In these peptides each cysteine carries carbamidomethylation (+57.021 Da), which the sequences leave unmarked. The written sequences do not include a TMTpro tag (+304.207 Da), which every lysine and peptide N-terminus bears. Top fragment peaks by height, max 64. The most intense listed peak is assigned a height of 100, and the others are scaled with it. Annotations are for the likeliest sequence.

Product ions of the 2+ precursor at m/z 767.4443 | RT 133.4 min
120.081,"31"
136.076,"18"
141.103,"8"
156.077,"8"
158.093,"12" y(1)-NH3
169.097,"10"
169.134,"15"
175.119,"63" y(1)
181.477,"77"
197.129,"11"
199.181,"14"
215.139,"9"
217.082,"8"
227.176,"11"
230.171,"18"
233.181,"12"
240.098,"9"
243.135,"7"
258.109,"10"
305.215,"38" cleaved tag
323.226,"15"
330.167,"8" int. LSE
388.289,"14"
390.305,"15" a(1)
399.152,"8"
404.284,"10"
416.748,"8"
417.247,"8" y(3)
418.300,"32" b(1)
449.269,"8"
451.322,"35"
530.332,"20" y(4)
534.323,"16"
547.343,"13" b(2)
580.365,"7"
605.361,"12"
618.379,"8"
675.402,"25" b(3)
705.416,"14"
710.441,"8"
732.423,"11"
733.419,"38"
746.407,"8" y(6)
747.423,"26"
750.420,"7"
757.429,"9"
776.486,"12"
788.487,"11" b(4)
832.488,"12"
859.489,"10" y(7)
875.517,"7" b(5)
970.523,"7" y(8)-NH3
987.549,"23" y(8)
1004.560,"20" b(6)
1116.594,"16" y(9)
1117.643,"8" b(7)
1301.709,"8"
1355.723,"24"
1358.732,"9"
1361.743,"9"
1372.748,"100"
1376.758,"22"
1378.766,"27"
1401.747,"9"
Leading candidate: LEQLSEIIER
ID confidence: near certain
Alternative assignments: nothing close
Elemental formula: C61[13C]7H117N15[15N]2O22 | Monoisotopic mass: 1532.8735 Da | Share of listed intensity explained: 31% | Backbone bonds with an ion: 8 of 9 | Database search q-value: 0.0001

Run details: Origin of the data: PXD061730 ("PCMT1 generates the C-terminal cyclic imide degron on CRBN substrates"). Species listed for the study: Homo sapiens and Mus musculus. Peptides were produced with trypsin as the protease. Tandem mass spectra were obtained on Orbitrap Eclipse by means of HCD fragmentation.